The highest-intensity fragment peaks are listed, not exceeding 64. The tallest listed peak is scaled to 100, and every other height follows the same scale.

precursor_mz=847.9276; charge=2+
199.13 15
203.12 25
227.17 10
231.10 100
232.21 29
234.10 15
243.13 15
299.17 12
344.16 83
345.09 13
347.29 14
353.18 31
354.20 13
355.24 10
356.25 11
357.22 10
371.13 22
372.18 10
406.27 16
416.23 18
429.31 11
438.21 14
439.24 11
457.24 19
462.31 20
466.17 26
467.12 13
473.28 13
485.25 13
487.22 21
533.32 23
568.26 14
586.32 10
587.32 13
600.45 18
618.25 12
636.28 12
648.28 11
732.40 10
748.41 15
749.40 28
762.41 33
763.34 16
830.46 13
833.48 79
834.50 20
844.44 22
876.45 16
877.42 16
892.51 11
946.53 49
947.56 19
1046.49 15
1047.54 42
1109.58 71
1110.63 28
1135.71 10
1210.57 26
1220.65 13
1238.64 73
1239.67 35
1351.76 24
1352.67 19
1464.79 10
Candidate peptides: {"TELIEYIANDADISK": 0.99}
Elemental formula: C74H119N17O28
Calculated monoisotopic mass: 1693.8410 Da
Explained intensity: 63%
Bonds covered: 12 of 14
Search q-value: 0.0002
Residues the ladder does not order: T1-E2, S14-K15
Peak assignments: 203.12: a_2 | 231.10: b_2 | 234.10: y_2 | 344.16: b_3 | 347.29: y_3 | 429.31: a_4 | 457.24: b_4 | 462.31: y_4 | 533.32: y_5 | 568.26: b_5-H2O | 586.32: b_5 | 648.28: y_6 | 749.40: b_6 | 762.41: y_7 | 763.34: y_7 iso1 | 833.48: y_8 | 834.50: y_8 iso1 | 844.44: b_7-H2O | 946.53: y_9 | 947.56: y_9 iso1 | 1047.54: b_9 | 1109.58: y_10 | 1110.63: y_10 iso1 | 1220.65: y_11-H2O | 1238.64: y_11 | 1239.67: y_11 iso1 | 1351.76: y_12 | 1352.67: y_12 iso1 | 1464.79: y_13

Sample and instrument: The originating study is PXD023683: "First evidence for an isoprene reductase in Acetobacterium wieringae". An anaerobic enrichment culture dominated by Acetobacterium wieringae (with a minor Comamonas sp.) was grown on H2/bicarbonate with or without isoprene to find proteins involved in isoprene reduction to methylbutene. Label-free comparative metaproteomics of replicate cultures from both conditions was combined with metagenome-assembled genomes. Conditions of this sample: organism: enrichment culture (Acetobacterium wieringae and Comamonas sp.); material: cells; medium: H2/bicarbonate minimal medium; treatment: isoprene; time: 10 days. Enzyme: trypsin. Recorded with HCD fragmentation (instrument: Orbitrap Fusion Lumos). Low-resolution MS/MS; allow 0.5 m/z on fragment masses.